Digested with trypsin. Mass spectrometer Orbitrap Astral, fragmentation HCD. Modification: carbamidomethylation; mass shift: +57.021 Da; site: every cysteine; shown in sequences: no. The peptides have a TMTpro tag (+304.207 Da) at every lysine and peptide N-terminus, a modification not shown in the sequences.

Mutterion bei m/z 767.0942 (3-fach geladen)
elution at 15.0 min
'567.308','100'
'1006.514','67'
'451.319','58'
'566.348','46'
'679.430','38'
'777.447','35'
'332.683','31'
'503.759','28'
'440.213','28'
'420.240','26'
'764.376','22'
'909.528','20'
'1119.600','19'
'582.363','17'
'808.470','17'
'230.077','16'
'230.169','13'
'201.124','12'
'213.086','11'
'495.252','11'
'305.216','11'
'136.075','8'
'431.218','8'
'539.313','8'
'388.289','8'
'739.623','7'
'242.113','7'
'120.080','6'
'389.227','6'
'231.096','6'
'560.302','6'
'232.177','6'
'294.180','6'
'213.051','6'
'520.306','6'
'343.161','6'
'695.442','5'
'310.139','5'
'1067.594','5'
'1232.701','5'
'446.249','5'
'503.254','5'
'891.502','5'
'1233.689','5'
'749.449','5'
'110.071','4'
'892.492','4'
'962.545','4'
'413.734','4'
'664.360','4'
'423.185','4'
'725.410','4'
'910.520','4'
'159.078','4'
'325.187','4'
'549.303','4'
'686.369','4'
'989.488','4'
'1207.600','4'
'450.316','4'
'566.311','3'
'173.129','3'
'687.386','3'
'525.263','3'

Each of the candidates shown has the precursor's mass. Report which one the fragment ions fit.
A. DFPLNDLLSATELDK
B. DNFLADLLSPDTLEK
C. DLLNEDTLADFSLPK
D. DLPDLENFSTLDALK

The peptide is DFPLNDLLSATELDK (A).

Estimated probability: 99%
Peaks accounted for: 451.319 [y1], 566.348 [y2], 679.430 [y3], 808.470 [y4], 909.528 [y5], 1067.594 [y7], 420.240 [b1], 567.308 [b2], 664.360 [b3], 777.447 [b4], 1006.514 [b6], 1119.600 [b7], 1232.701 [b8], 892.492 [y5-NH3], 962.545 [y6-H2O], 549.303 [b2-H2O], 989.488 [b6-NH3], 539.313 [a2], 749.449 [a4], 159.078 [int(SA)], 173.129 [int(LS-CO)], 201.124 [int(LS)], 213.086 [int(TE-H2O)], 230.077 [int(ND)], 231.096 [int(TE)], 325.187 [int(PLN)], 343.161 [int(LND)], 440.213 [int(PLND)], 120.080 [imm F], 305.216 [whole tag]